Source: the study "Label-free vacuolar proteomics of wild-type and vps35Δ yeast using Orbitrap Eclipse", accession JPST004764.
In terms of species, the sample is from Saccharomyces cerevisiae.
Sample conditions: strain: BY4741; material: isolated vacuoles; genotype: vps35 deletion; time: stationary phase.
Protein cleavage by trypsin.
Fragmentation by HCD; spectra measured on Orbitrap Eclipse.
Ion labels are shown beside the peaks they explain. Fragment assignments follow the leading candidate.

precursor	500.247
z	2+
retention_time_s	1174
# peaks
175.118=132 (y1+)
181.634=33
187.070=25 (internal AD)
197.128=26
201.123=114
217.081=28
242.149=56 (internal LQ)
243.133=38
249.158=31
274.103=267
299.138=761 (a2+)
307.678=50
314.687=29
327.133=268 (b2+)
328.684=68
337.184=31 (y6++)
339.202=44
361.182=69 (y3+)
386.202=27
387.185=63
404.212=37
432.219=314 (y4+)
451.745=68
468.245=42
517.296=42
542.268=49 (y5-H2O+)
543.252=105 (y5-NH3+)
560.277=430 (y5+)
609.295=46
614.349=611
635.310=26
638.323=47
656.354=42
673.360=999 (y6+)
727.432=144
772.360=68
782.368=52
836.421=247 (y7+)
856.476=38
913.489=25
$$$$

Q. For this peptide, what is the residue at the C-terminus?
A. R, arginine.

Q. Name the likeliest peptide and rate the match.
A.
1. YYLQAADR (prob. 99%)
Another precursor seems to contribute: SGELPLQEK (2+, m/z 500.77): b3+ 274.103, b4+ 387.185, y3+ 404.212, y4+ 517.296, y5+ 614.349, y6+ 727.432, y7+ 856.476, y8+ 913.489